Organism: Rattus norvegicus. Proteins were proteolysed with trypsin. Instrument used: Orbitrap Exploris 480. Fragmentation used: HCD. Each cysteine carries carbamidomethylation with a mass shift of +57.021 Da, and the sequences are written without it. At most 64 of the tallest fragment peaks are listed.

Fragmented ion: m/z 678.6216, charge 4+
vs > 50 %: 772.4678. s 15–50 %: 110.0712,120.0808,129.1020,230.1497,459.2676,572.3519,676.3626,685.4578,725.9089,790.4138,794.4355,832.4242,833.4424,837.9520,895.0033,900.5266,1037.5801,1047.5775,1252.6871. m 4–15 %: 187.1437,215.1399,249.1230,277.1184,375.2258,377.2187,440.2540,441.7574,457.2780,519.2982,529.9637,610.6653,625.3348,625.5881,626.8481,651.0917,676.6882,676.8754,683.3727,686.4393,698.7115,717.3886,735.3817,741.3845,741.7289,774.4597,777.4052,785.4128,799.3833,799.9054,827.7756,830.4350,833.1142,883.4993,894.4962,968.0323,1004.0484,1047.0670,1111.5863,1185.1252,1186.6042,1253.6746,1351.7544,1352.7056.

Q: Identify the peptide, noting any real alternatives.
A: ITKFESAFLSHVVSQHQSLLGNIR
Conf.: 99%
Could also be: none close

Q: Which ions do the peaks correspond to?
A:
110.0712 → imm(H)
120.0808 → imm(F)
187.1437 → a2
215.1399 → b2
230.1497 → internal TK
249.1230 → internal FE-CO
277.1184 → internal FE
377.2187 → internal TKF
441.7574 → y8-H2O++
459.2676 → y4
519.2982 → y9++
529.9637 → y14+++
572.3519 → y5
626.8481 → y11++
676.3626 → y12++
717.3886 → y13-NH3++
725.9089 → y13++
741.3845 → y20+++
772.4678 → y7
777.4052 → b7
790.4138 → y21+++
794.4355 → y14++
833.1142 → y22+++
837.9520 → b15++
883.4993 → y8-NH3
894.4962 → y16++
895.0033 → y16++ isotope
900.5266 → y8
968.0323 → y17++
1037.5801 → b9
1047.0670 → y19++
1047.5775 → y19++ isotope
1111.5863 → y20++
1185.1252 → y21++
1252.6871 → y11
1351.7544 → y12

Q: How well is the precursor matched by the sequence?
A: Calculated m/z 678.6211 implies an error of +0.7 ppm.

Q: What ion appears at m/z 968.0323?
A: The m/z 968.0323 peak is y17++, meaning the last 17 residues (FLSHVVSQHQSLLGNIR), charge 2+.

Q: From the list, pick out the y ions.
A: y4, y5, y7, y8, y9, y11, y12, y13, y14, y16, y17, y19, y20, y21 and y22.

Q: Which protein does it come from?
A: ATP synthase F(1) complex subunit alpha, mitochondrial (Atp5f1a, P15999), residues 504 to 527; it is shared, with other genes numbering 1.